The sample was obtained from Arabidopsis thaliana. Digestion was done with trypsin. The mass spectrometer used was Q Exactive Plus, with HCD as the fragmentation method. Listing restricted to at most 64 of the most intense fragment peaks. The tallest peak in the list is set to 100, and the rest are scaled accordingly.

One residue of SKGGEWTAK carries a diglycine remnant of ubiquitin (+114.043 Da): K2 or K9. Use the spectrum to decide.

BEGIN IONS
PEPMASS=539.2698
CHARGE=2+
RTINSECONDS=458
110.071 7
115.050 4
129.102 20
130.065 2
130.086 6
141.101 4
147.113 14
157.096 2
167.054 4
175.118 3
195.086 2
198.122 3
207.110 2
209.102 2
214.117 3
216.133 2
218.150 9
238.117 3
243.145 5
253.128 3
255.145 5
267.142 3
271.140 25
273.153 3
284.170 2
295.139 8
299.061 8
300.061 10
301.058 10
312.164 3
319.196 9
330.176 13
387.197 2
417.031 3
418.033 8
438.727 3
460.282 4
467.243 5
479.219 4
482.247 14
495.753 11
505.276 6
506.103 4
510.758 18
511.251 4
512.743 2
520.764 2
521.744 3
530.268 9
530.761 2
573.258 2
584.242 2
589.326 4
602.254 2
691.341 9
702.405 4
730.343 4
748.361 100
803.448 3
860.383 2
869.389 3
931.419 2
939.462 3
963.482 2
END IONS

Placement on K2 fits y1+ at 147.113, y2+ at 218.150 and y3+ at 319.196; placement on K9 does not. The modification is located at K2, i.e. SK(+114.04)GGEWTAK.

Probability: 0.99
Annotation: 115.050 GG internal, 129.102 y1-H2O+, 130.086 y1-NH3+, 147.113 y1+, 218.150 y2+, 312.164 b2-H2O+, 319.196 y3+, 330.176 b2+, 387.197 b3+, 495.753 y8++, 505.276 y4+, 530.268 prec-H2O++, 530.761 prec-NH3++, 573.258 b5+, 691.341 y6+, 748.361 y7+, 860.383 b7+, 931.419 b8+